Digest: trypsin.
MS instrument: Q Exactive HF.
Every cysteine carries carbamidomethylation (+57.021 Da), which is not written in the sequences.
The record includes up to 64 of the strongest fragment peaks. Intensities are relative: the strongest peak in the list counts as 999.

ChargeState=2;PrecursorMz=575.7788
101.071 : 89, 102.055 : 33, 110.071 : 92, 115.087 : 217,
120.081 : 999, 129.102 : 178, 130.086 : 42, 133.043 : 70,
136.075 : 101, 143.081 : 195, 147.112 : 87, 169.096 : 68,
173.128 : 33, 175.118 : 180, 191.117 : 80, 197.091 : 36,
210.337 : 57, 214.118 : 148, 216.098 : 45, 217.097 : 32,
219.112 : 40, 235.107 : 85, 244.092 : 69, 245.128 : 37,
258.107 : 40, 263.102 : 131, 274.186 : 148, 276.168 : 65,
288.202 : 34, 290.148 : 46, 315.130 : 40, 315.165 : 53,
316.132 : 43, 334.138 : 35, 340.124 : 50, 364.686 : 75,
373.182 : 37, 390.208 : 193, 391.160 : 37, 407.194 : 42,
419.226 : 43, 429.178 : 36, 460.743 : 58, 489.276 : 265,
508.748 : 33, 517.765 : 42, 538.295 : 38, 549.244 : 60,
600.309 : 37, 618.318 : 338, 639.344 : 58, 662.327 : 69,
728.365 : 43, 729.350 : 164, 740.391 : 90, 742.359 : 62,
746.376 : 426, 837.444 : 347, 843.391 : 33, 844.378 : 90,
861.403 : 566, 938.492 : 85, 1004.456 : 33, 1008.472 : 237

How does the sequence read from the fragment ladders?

Precursor at m/z 575.7788 and 2+, hence neutral mass 1149.543 Da.

From the C-terminus, the y series, with water plus one proton (19.018) as its origin:
y1 175.118: +156.100 = R
y2 276.168: +101.050 = T
y3 390.208: +114.040 = N
y4 489.276: +99.068 = V
y5 618.318: +129.042 = E
y6 746.376: +128.058 = Q
y7 861.403: +115.027 = D
y8 1008.472: +147.069 = F
MH+ minus the last y ion: 142.08 = tentatively A + A

In the b series, reading runs from the N-terminus and begins at a proton (1.007):
b2 143.081: +142.074 = tentatively A + A
b3 290.148: +147.067 = F

The steps fix [142.074]FDQEVNTR, where a mass stands for residues that they leave open.

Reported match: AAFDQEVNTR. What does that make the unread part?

AA weighs 142.074, for the gap of 142.074.
Total: 1149.541 Da calculated, 1149.543 Da from the precursor.

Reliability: near certain
Fragment annotation:
m/z 175.118: y1
m/z 276.168: y2
m/z 390.208: y3
m/z 489.276: y4
m/z 618.318: y5
m/z 746.376: y6
m/z 861.403: y7
m/z 1008.472: y8
m/z 143.081: b2
m/z 290.148: b3
m/z 373.182: y3-NH3
m/z 600.309: y5-H2O
m/z 728.365: y6-H2O
m/z 729.350: y6-NH3
m/z 364.686: y6-H2O++
m/z 843.391: y7-H2O
m/z 844.378: y7-NH3
m/z 115.087: a2
m/z 191.117: internal AF-CO
m/z 216.098: internal NT
m/z 219.112: internal AF
m/z 235.107: internal FD-CO
m/z 244.092: internal DQ
m/z 258.107: internal QE
m/z 263.102: internal FD
m/z 334.138: internal AFD
m/z 391.160: internal FDQ
m/z 101.071: imm(Q)
m/z 102.055: imm(E)
m/z 120.081: imm(F)
Probable second peptide in the scan: VNTPTTTVYR [z=2] - b2 214.118, b3 315.165, y4 538.295, y5 639.344, y6 740.391, y7 837.444, y8 938.492